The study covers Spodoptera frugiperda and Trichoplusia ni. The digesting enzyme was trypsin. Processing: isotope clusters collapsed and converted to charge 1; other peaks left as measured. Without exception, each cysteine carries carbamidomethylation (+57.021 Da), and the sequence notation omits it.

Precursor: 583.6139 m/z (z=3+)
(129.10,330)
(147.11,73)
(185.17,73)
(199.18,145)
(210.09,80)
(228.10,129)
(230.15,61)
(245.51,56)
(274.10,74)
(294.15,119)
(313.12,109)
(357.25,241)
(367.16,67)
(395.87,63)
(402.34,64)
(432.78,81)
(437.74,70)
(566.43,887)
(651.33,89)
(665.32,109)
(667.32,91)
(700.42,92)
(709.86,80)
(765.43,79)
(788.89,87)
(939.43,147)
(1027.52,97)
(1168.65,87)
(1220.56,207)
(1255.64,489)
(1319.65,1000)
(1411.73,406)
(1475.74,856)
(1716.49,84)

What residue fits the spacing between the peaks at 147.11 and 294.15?
Gap: 147.04 | Match: methionine (M) with oxidation | Residue mass: 147.04

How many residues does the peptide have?
15 residues long.

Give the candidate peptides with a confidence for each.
{"DGTGVVEFLRHEDM(+15.99)K": 0.99}

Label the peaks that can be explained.
129.10 -> y1-H2O | 147.11 -> y1 | 274.10 -> b3 | 294.15 -> y2 | 313.12 -> b4-H2O | 651.33 -> y10-H2O^2 | 709.86 -> y11^2 | 788.89 -> y13^2 | 1220.56 -> y9 | 1255.64 -> y10-CH4SO | 1319.65 -> y10 | 1411.73 -> y12-CH4SO | 1475.74 -> y12